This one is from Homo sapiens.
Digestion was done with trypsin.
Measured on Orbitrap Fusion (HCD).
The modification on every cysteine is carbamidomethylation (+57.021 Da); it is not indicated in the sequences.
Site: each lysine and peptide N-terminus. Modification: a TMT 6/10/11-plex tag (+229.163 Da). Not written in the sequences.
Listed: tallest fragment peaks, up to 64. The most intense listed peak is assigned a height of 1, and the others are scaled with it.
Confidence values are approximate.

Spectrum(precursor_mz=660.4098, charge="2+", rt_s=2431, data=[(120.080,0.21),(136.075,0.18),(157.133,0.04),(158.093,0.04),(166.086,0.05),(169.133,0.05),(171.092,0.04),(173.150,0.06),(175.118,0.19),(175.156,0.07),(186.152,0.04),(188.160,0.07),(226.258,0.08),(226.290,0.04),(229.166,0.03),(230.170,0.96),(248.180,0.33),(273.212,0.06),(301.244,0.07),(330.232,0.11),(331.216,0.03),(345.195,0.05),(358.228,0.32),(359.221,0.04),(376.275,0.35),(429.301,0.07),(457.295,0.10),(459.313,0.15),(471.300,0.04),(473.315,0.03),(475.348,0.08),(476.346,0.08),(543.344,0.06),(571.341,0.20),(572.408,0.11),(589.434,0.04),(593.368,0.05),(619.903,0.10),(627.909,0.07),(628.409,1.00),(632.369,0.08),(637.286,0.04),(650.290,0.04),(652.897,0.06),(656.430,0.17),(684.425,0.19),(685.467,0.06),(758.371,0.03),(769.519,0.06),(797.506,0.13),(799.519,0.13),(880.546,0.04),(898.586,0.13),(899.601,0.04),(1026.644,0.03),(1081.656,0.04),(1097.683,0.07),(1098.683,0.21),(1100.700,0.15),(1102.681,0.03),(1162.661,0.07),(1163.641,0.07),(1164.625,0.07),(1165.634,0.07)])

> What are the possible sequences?
QVNILM[+15.9949]K
ID confidence: 99%
Other contenders: none

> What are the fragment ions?
376.275: y1, 358.228: b1, 457.295: b2, 571.341: b3, 684.425: b4, 797.506: b5, 459.313: y2-CH4SO, 799.519: y5-CH4SO, 898.586: y6-CH4SO, 880.546: b6-CH4SO, 330.232: a1, 429.301: a2, 543.344: a3, 656.430: a4, 628.409: p-CH4SO++, 230.170: cleaved tag

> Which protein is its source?
Exocyst complex component 1 (EXOC1, Q9NV70), residues 213 to 219.